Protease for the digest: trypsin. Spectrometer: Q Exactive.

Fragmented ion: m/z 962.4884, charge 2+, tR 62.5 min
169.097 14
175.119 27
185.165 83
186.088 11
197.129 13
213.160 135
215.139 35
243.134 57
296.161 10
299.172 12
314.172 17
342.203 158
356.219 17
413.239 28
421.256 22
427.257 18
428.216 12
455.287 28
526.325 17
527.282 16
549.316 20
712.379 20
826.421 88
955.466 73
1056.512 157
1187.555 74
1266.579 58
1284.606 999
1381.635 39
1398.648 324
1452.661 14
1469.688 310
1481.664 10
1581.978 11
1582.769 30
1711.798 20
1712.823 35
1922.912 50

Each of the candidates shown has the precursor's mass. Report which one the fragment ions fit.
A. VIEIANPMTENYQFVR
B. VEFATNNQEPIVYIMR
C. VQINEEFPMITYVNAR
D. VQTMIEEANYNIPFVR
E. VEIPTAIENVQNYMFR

A.

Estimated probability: 0.99
Peaks accounted for:
1284.606 y10
1398.648 y11
1469.688 y12
342.203 b3
1056.512 y8
213.160 b2
826.421 y6
185.165 a2
1187.555 y9
955.466 y7
243.134 int IE
215.139 int IE-CO
1582.769 y13
455.287 b4
175.119 y1
421.256 y3
549.316 y4
1711.798 y14
712.379 y5
427.257 int IEIA
314.172 int EIA
356.219 int IEI
526.325 b5
1452.661 y12-NH3
428.216 int EIAN
299.172 int IAN
186.088 int AN
296.161 int EIA-H2O